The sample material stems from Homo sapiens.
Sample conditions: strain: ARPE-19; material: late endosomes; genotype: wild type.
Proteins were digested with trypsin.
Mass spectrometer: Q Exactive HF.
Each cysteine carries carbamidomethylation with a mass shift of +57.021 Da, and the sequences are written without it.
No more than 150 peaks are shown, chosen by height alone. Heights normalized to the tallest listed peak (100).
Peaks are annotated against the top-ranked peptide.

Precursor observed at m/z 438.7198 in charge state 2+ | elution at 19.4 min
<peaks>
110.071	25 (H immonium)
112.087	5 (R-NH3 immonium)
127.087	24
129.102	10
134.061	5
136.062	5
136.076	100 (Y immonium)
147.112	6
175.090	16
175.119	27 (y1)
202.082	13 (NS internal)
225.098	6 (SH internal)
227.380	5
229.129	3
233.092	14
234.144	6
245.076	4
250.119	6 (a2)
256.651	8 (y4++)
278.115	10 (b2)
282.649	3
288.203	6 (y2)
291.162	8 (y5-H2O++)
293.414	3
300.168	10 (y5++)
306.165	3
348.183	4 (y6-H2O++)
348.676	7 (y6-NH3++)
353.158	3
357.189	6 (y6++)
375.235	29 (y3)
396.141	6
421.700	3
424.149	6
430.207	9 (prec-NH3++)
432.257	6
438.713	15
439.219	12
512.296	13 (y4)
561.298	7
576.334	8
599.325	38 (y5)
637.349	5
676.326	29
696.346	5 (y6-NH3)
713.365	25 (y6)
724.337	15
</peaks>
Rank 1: YNSHSLR
Est. probability: 0.99
Chemical formula: C37H57N13O12
Calculated mass: 875.4250 Da
Bonds covered: 6 of 6
Protein match: Myoferlin (MYOF, Q9NZM1)
Location: 266-272
Precursor neutral mass: 875.425 Da
Peptide ends: one end was not made by the enzyme
Order not shown by the fragments: none